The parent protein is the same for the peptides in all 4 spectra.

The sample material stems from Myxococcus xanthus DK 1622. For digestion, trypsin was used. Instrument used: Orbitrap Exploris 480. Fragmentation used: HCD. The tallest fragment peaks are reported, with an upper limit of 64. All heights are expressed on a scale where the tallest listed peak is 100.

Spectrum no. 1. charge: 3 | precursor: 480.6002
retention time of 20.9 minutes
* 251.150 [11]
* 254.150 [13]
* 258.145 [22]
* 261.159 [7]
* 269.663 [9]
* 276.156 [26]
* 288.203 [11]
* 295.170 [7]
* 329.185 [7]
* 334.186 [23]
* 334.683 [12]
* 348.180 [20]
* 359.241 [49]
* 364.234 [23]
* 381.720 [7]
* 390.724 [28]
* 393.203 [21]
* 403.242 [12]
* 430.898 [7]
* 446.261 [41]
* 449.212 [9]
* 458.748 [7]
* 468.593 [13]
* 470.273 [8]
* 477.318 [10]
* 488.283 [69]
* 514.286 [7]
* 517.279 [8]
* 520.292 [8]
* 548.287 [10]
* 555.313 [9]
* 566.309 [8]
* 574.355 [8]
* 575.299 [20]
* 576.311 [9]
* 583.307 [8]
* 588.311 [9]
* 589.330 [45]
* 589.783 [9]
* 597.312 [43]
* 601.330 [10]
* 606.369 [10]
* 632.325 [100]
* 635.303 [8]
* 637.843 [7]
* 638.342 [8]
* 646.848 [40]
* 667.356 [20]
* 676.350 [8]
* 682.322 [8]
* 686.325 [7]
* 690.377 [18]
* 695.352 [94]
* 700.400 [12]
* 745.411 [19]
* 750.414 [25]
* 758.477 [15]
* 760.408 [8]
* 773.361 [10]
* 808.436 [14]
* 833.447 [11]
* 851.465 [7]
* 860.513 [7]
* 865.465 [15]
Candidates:
- LLHLSGETTEALR (confidence 99%)
Marked peaks: int LSG at 258.145; y2 at 288.203; y5^2 at 295.170; y3 at 359.241; b3 at 364.234; y4-H2O at 470.273; b4 at 477.318; y4 at 488.283; y5 at 589.330; y6 at 690.377; b7 at 750.414; b8-H2O at 833.447; b8 at 851.465
Further peaks fit a co-eluting peptide: FVRYELGEGIEK (3+), giving y2 at 276.156; y4 at 446.261; b4 at 566.309; y6 at 632.325; b5 at 695.352; y7 at 745.411; b6 at 808.436

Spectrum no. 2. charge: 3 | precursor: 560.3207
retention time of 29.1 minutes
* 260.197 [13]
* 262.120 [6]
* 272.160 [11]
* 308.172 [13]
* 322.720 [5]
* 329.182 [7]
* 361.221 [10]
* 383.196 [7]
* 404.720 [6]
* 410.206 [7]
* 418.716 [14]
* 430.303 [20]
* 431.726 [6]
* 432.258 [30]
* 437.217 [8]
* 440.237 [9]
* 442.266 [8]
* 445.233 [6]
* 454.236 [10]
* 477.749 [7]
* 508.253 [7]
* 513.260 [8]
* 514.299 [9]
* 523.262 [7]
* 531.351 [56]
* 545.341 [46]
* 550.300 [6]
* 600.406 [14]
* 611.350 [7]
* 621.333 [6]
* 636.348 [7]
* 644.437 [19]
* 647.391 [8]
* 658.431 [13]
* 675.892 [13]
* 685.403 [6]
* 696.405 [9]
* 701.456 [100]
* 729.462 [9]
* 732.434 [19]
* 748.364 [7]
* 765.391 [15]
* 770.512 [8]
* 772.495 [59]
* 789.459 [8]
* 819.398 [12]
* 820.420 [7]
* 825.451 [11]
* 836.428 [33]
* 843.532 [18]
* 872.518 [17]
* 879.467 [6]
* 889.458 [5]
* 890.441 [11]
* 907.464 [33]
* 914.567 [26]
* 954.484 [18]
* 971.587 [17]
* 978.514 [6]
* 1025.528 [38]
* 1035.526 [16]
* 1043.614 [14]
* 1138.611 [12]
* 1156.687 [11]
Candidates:
- TNIGHLEAAAGITGLIK (confidence 99%)
Marked peaks: y2 at 260.197; int GIT at 272.160; int IGH at 308.172; y6^2 at 322.720; b3 at 329.182; b7^2 at 383.196; b8-NH3^2 at 410.206; b8^2 at 418.716; y4 at 430.303; int GHLE at 437.217; b9-H2O^2 at 445.233; b9^2 at 454.236; b5 at 523.262; y5 at 531.351; b6 at 636.348; y6 at 644.437; y14^2 at 675.892; y7 at 701.456; y15^2 at 732.434; b7-NH3 at 748.364; b7 at 765.391; y8 at 772.495; y16^2 at 789.459; b8-NH3 at 819.398; b8 at 836.428; y9 at 843.532; a9 at 879.467; b9-H2O at 889.458; b9-NH3 at 890.441; b9 at 907.464; y10 at 914.567; b11 at 1035.526; y11 at 1043.614; y12 at 1156.687

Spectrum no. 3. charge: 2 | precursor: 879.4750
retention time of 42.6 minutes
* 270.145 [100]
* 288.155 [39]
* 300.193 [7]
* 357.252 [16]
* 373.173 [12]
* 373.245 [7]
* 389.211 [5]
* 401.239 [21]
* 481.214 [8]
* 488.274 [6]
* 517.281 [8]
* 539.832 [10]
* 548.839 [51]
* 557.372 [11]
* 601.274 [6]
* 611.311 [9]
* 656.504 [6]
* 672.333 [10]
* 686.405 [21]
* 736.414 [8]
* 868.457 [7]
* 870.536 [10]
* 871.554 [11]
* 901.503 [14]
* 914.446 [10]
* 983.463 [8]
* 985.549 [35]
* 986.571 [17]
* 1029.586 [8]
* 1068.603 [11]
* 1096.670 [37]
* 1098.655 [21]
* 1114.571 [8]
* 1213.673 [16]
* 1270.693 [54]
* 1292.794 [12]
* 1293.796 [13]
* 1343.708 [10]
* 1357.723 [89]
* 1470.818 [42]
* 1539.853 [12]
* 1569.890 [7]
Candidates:
- STVLSGDIDALESLLPK (confidence 90%)
Marked peaks: b3-H2O at 270.145; b3 at 288.155; int VLS at 300.193; y3 at 357.252; int LSGD at 373.173; a4 at 373.245; b4 at 401.239; b5 at 488.274; y5 at 557.372; y6 at 686.405; y8 at 870.536; y9 at 985.549; y10 at 1098.655; y11 at 1213.673; y12 at 1270.693; y13 at 1357.723; y14 at 1470.818; y15 at 1569.890

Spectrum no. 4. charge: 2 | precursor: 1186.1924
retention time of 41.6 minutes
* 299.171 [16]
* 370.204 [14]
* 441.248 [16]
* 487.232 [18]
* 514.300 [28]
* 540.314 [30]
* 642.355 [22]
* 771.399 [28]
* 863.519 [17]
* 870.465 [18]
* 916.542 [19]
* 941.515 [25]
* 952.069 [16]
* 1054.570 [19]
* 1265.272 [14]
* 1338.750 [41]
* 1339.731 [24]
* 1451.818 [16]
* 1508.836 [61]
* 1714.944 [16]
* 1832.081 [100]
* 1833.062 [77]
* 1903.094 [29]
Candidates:
- VAVAQAPLLGLGQVLAVEQPELR (confidence 99%)
Marked peaks: int VAQ at 299.171; y4 at 514.300; b6 at 540.314; y5 at 642.355; y6 at 771.399; b9 at 863.519; y7 at 870.465; y17^2 at 916.542; y8 at 941.515; y18^2 at 952.069; y9 at 1054.570; y12 at 1338.750; y13 at 1451.818; y14 at 1508.836; y17 at 1832.081; y18 at 1903.094

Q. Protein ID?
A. Polyketide synthase type I (MXAN_4530, Q1D3S5).